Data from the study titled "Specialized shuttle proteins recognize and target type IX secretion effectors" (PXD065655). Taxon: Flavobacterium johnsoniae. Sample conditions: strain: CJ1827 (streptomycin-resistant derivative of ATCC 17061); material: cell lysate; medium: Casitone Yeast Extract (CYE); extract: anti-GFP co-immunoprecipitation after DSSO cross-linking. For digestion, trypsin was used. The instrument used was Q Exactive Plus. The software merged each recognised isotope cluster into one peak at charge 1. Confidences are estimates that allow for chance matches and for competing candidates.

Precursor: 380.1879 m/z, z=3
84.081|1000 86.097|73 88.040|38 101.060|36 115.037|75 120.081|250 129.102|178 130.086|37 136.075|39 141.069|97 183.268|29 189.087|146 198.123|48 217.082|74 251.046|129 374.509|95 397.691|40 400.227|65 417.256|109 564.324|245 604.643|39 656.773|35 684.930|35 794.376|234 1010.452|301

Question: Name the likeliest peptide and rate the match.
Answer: KSEDDFNRK (very strong)

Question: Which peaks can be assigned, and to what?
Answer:
84.081,imm K-NH3
88.040,imm D
120.081,imm F
129.102,y1-H2O+
130.086,y1-NH3+
189.087,internal SE-CO
198.123,b2-H2O+
217.082,internal SE
374.509,p-NH3+++
397.691,y6++
400.227,y3-NH3+
417.256,y3+
564.324,y4+
794.376,y6+
1010.452,y8+

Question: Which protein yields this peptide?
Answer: Sensor of ECF-type sigma factor (SAMN05444388_102332, A0A1M5J104), residues 132 to 140 (other genes whose proteins hold it: 1).

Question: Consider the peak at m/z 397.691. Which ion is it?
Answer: At m/z 397.691: y6++, corresponding to the last 6 residues (DDFNRK), charge 2+.